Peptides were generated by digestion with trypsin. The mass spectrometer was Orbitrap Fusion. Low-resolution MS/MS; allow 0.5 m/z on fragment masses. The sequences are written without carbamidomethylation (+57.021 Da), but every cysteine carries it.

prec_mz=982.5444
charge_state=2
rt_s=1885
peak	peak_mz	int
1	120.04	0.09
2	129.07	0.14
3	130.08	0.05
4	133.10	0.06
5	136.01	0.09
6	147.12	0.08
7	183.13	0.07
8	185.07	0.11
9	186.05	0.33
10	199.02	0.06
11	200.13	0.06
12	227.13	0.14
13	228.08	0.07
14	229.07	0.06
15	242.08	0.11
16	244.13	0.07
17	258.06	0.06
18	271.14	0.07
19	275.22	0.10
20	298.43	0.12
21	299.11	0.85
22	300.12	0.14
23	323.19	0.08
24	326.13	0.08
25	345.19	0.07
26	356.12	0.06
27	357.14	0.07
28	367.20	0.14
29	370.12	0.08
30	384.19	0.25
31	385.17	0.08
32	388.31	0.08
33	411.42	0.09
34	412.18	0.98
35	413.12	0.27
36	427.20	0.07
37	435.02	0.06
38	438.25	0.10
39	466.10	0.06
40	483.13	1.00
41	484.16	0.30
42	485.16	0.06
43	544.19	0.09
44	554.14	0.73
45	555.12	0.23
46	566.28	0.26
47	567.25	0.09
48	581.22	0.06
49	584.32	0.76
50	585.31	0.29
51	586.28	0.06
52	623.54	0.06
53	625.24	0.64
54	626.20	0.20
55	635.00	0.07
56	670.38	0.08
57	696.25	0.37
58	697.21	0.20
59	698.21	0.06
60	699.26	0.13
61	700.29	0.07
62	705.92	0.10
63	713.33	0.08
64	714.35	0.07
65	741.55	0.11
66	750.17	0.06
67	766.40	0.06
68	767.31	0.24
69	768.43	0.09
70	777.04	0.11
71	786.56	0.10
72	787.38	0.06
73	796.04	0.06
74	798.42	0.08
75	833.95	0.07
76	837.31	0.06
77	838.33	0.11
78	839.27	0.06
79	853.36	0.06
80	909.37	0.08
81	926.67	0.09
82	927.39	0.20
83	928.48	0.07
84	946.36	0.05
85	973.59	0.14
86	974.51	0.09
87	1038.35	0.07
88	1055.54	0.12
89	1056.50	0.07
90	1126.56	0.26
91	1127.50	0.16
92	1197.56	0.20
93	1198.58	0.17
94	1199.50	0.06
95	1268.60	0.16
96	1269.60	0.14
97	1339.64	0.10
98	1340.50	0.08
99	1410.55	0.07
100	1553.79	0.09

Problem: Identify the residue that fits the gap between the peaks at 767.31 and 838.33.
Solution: That is a gap of 71.02, so it matches alanine (A) (residue mass 71.04).

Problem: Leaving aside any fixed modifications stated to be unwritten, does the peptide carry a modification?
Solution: Yes. Modification list: acetylation on the N-terminus.

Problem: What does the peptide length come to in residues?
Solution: It contains 20 residues.

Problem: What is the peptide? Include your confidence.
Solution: (+42.01)-AANIAAAAAAAQEVDPVLKK
Match probability: 99%
Competing matches: nothing close

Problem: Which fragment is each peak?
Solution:
| m/z | ion |
|---|---|
| 147.12 | y1 |
| 275.22 | y2 |
| 388.31 | y3 |
| 584.32 | y5 |
| 699.26 | y6 |
| 798.42 | y7 |
| 927.39 | y8 |
| 1055.54 | y9 |
| 1126.56 | y10 |
| 1197.56 | y11 |
| 1268.60 | y12 |
| 635.00 | y12 2+ |
| 1339.64 | y13 |
| 670.38 | y13 2+ |
| 1410.55 | y14 |
| 705.92 | y14 2+ |
| 741.55 | y15 2+ |
| 777.04 | y16 2+ |
| 185.07 | b2 |
| 299.11 | b3 |
| 412.18 | b4 |
| 483.13 | b5 |
| 554.14 | b6 |
| 625.24 | b7 |
| 696.25 | b8 |
| 767.31 | b9 |
| 838.33 | b10 |
| 909.37 | b11 |
| 129.07 | y1-H2O |
| 258.06 | y2-NH3 |
| 370.12 | y3-H2O |
| 566.28 | y5-H2O |
| 466.10 | b5-NH3 |
| 750.17 | b9-NH3 |
| 271.14 | a3 |
| 384.19 | a4 |
| 973.59 | precursor-H2O 2+ |
| 413.12 | b4 isotope |
| 484.16 | b5 isotope |
| 555.12 | b6 isotope |
| 585.31 | y5 isotope |
| 626.20 | b7 isotope |
| 697.21 | b8 isotope |
| 700.29 | y6 isotope |
| 768.43 | b9 isotope |
| 839.27 | b10 isotope |
| 928.48 | y8 isotope |
| 1056.50 | y9 isotope |
| 1127.50 | y10 isotope |
| 1198.58 | y11 isotope |
| 1269.60 | y12 isotope |
| 1340.50 | y13 isotope |

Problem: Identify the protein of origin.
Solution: Integrator complex subunit 12 (IntS12, Q9VBB3, Drosophila melanogaster), residues 2 to 21.